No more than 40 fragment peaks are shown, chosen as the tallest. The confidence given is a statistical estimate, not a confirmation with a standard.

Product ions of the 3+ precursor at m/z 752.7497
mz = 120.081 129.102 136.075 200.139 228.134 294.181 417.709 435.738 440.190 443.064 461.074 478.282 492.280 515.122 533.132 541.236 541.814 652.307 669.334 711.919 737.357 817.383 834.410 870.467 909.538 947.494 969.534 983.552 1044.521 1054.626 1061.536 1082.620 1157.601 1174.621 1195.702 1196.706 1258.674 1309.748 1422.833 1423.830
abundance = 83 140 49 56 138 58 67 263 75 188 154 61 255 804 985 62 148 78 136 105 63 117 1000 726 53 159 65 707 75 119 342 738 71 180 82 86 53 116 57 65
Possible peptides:
  LIRDGSIDLVINLPNNNTKF	0.90
Modifications: none
Error: -0.0 ppm
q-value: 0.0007
Protein: Carbamoyl-phosphate synthase [ammonia], mitochondrial (CPS1, P31327)
Location: 1426-1445
Protein's organism: Homo sapiens
Peak assignments: 120.08 is immonium F, 200.14 is int IN-28, 228.13 is int IN, 294.18 is y2, 417.71 is y7^2+, 435.74 is b8^2+, 440.19 is int PNNN, 492.28 is b9^2+, 541.24 is int PNNNT, 541.81 is b10^2+, 669.33 is int PNNNTK, 711.92 is b13^2+, 737.36 is y6, 817.38 is y7-17, 834.41 is y7, 870.47 is b8, 947.49 is y8, 983.55 is b9, 1054.63 is a10, 1061.54 is y9, 1082.62 is b10, 1157.60 is y10-17, 1174.62 is y10, 1195.70 is b11, 1196.71 is b11 M+1, 1309.75 is b12, 1422.83 is b13, 1423.83 is b13 M+1

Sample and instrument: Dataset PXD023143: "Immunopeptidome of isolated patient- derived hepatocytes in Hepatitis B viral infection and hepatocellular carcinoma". Species sampled: Homo sapiens. Sample details: extract: HLA-I bound peptides (immunoprecipitation). The peptides were measured without protease digestion. The peptide ions were fragmented by HCD; the mass spectrometer was Orbitrap Fusion Lumos.